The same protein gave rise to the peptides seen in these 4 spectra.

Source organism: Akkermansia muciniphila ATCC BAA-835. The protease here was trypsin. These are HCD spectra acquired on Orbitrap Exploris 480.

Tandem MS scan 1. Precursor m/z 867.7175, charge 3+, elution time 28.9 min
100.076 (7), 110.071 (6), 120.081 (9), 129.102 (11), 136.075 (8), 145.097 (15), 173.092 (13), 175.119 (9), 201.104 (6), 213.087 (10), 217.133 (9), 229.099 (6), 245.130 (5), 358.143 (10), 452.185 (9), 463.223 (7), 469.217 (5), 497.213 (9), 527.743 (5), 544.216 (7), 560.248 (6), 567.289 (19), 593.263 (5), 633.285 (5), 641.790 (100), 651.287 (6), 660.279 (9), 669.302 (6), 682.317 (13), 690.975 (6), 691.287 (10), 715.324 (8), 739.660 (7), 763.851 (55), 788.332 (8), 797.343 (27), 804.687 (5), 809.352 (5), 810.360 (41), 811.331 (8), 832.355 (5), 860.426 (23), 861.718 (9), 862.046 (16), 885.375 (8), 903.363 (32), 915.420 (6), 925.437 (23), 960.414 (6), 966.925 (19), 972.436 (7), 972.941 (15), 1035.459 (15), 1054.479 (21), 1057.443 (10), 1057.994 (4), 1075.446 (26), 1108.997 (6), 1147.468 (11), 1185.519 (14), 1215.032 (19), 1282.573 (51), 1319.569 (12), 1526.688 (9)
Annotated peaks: y_1 = 175.119, y_4 = 567.289, y_5 = 682.317, y_6 = 797.343, y_7 = 925.437, y_7²⁺ = 463.223, y_8 = 1054.479, y_8²⁺ = 527.743, y_9 = 1185.519, y_9²⁺ = 593.263, y_10 = 1282.573, y_10²⁺ = 641.790, y_11²⁺ = 715.324, y_12 = 1526.688, y_12²⁺ = 763.851, y_15²⁺ = 966.925, y_16²⁺ = 1035.459, y_17²⁺ = 1108.997, y_19²⁺ = 1215.032, y_19³⁺ = 810.360, b_2 = 173.092, b_6 = 669.302, b_7 = 832.355, b_8 = 960.414, b_9 = 1075.446, b_11 = 1319.569, b_6-H2O = 651.287, b_9-H2O = 1057.443, a_2 = 145.097, prec-H2O³⁺ = 861.718, prec-NH3³⁺ = 862.046, int(PM-CO) = 201.104, int(PD) = 213.087, int(PF-CO) = 217.133, int(PM) = 229.099, int(PF) = 245.130, int(PME) = 358.143, int(PDFH) = 497.213, int(HYQD) = 544.216, int(PDFHY) = 660.279, int(PDFHYQ) = 788.332, H immonium = 110.071, F immonium = 120.081, Y immonium = 136.075
Suggested sequence: ATPDFHYQDPFPMEKDDTQYR
Est. probability: 99%

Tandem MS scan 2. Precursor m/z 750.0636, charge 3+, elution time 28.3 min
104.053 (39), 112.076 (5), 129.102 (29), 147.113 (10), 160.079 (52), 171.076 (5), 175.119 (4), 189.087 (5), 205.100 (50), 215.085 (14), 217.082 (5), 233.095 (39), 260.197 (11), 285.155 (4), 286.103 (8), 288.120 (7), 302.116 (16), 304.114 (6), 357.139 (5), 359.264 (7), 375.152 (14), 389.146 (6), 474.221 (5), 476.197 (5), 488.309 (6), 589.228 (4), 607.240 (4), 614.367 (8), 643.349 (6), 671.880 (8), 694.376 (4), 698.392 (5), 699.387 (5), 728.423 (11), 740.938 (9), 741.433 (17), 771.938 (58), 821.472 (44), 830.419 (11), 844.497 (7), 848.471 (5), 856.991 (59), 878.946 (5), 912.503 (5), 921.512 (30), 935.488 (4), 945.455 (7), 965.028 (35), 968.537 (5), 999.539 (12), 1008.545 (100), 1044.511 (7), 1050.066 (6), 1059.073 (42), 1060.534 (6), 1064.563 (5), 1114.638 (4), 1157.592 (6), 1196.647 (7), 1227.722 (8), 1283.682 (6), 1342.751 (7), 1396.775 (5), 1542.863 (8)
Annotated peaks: y_1 = 147.113, y_2 = 260.197, y_3 = 359.264, y_4 = 488.309, y_7 = 844.497, y_9 = 1114.638, y_10 = 1227.722, y_10²⁺ = 614.367, y_11 = 1342.751, y_11²⁺ = 671.880, y_12²⁺ = 728.423, y_13 = 1542.863, y_13²⁺ = 771.938, y_14²⁺ = 821.472, y_15²⁺ = 856.991, y_16²⁺ = 921.512, y_17²⁺ = 965.028, y_18²⁺ = 1008.545, y_19²⁺ = 1059.073, b_2 = 233.095, b_6 = 607.240, b_17²⁺ = 945.455, y_1-H2O = 129.102, y_15-NH3²⁺ = 848.471, y_16-H2O²⁺ = 912.503, y_18-H2O²⁺ = 999.539, y_19-H2O²⁺ = 1050.066, b_2-H2O = 215.085, b_3-H2O = 302.116, b_4-H2O = 389.146, b_6-H2O = 589.228, a_2 = 205.100, int(TS-H2O) = 171.076, int(TS) = 189.087, int(SE) = 217.082, int(SSE-H2O) = 286.103, int(SEA) = 288.120, int(SSE) = 304.114, int(SSEA) = 375.152, int(PMKEVL) = 698.392, M immonium = 104.053
Suggested sequence: MTSSEAVSIDLNRPMKEVLK
Est. probability: 99%

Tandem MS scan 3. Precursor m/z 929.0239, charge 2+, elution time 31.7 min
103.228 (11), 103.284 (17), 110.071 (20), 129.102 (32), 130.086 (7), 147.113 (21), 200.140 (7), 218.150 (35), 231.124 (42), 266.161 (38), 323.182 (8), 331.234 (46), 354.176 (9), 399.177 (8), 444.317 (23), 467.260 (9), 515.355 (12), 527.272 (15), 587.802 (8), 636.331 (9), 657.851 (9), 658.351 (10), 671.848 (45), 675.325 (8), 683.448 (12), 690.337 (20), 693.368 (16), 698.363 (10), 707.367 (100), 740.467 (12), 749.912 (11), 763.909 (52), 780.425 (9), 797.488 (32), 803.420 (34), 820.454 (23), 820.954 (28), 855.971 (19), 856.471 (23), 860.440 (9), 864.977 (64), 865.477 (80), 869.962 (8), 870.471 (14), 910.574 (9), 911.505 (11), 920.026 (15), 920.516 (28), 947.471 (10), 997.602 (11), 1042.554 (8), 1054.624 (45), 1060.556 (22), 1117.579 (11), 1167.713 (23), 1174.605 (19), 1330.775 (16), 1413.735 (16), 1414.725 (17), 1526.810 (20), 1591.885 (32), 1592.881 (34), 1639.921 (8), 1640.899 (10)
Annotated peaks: y_1 = 147.113, y_2 = 218.150, y_3 = 331.234, y_4 = 444.317, y_5 = 515.355, y_7 = 683.448, y_8 = 740.467, y_9 = 797.488, y_10 = 910.574, y_11 = 997.602, y_12 = 1054.624, y_13 = 1167.713, y_14 = 1330.775, y_17 = 1591.885, y_18²⁺ = 864.977, b_2 = 266.161, b_3 = 323.182, b_5 = 527.272, b_6 = 690.337, b_7 = 803.420, b_8 = 860.440, b_9 = 947.471, b_10 = 1060.556, b_11 = 1117.579, b_12 = 1174.605, b_12²⁺ = 587.802, b_13²⁺ = 636.331, b_14²⁺ = 671.848, b_15 = 1413.735, b_15²⁺ = 707.367, b_16 = 1526.810, b_16²⁺ = 763.909, b_17²⁺ = 820.454, b_18²⁺ = 855.971, y_1-H2O = 129.102, y_1-NH3 = 130.086, y_2-H2O = 200.140, b_10-H2O = 1042.554, b_15-H2O²⁺ = 698.363, prec-H2O²⁺ = 920.026, prec-NH3²⁺ = 920.516, int(HGGF) = 399.177, H immonium = 110.071, b_17²⁺ isotope = 820.954, b_18²⁺ isotope = 856.471, y_18²⁺ isotope = 865.477, y_17 isotope = 1592.881
Suggested sequence: KHGGFYLGSIGGPAAILAK
Est. probability: 99%

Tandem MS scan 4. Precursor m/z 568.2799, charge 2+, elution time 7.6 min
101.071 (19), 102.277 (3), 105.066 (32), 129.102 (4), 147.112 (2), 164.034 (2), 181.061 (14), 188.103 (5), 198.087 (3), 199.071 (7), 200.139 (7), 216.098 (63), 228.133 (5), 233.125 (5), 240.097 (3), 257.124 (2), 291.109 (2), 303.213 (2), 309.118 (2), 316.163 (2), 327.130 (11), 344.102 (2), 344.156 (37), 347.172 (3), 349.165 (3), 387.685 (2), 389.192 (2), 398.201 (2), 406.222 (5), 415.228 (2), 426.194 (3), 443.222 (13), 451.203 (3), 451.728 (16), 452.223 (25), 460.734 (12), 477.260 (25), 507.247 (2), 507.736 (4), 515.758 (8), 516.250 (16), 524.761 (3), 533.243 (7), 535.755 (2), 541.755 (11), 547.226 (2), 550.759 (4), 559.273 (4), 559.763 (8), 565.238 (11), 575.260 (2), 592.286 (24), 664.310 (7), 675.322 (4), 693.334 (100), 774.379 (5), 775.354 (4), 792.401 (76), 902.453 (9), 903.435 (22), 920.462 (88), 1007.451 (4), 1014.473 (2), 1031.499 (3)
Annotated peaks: y_1 = 147.112, y_2 = 303.213, y_3 = 406.222, y_4 = 477.260, y_5 = 592.286, y_6 = 693.334, y_6²⁺ = 347.172, y_7 = 792.401, y_8 = 920.462, y_8²⁺ = 460.734, y_9²⁺ = 524.761, b_2 = 216.098, b_3 = 344.156, b_4 = 443.222, y_1-H2O = 129.102, y_3-NH3 = 389.192, y_5-NH3 = 575.260, y_6-H2O = 675.322, y_8-H2O = 902.453, y_8-NH3 = 903.435, y_8-H2O²⁺ = 451.728, y_8-NH3²⁺ = 452.223, y_9-NH3 = 1031.499, y_9-H2O²⁺ = 515.758, y_9-NH3²⁺ = 516.250, b_2-H2O = 198.087, b_2-NH3 = 199.071, b_3-NH3 = 327.130, b_4-NH3 = 426.194, a_2 = 188.103, a_3 = 316.163, a_4 = 415.228, prec-H2O²⁺ = 559.273, prec-NH3²⁺ = 559.763, int(QV-CO) = 200.139, int(QV) = 228.133, int(QQ) = 257.124, Q immonium = 101.071
Suggested sequence: SQQVTDACRK
Est. probability: 99%

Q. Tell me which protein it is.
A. Fumarate hydratase class I (Amuc_2144, B2UPS4).

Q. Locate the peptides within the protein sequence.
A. ATPDFHYQDPFPMEKDDTQYR (2-22), MTSSEAVSIDLNRPMKEVLK (352-371), SQQVTDACRK (466-475), KHGGFYLGSIGGPAAILAK (475-493).

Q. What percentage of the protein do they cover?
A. The covered part amounts to 69 of 548 residues (13%).